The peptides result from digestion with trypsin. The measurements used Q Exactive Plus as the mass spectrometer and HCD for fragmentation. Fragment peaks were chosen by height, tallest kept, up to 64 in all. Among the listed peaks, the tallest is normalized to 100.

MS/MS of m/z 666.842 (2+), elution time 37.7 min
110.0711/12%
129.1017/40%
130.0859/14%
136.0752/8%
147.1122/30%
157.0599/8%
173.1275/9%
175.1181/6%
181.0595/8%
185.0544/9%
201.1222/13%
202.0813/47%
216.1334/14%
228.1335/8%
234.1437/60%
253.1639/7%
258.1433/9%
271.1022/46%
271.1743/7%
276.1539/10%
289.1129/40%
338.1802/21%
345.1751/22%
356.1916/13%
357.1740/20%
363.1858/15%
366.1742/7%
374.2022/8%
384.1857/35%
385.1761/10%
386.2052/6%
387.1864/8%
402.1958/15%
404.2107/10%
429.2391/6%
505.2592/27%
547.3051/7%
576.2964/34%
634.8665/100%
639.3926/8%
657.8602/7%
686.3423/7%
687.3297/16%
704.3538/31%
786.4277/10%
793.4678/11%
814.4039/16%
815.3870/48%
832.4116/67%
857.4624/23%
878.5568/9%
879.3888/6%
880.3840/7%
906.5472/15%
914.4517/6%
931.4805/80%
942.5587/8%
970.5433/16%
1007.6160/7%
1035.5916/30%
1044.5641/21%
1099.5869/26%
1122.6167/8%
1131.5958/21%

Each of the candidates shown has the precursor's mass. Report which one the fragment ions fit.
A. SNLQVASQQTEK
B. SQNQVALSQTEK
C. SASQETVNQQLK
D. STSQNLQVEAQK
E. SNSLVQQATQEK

Answer: E

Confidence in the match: 99%
Fragment assignments: 931.4805: y8 | 832.4116: y7 | 815.3870: y7-NH3 | 202.0813: b2 | 271.1022: b3-H2O | 289.1129: b3 | 129.1017: y1-H2O | 384.1857: b4-H2O | 576.2964: y5 | 704.3538: y6 | 147.1122: y1 | 505.2592: y4 | 1044.5641: y9 | 1131.5958: y10 | 814.4039: y7-H2O | 687.3297: y6-NH3 | 402.1958: b4 | 130.0859: y1-NH3 | 356.1916: VQQ internal | 201.1222: SL internal | 404.2107: y3 | 276.1539: y2 | 173.1275: SL-CO internal | 258.1433: y2-H2O | 185.0544: b2-NH3 | 374.2022: a4 | 387.1864: y3-NH3 | 228.1335: VQ internal | 686.3423: y6-H2O | 386.2052: y3-H2O | 914.4517: y8-NH3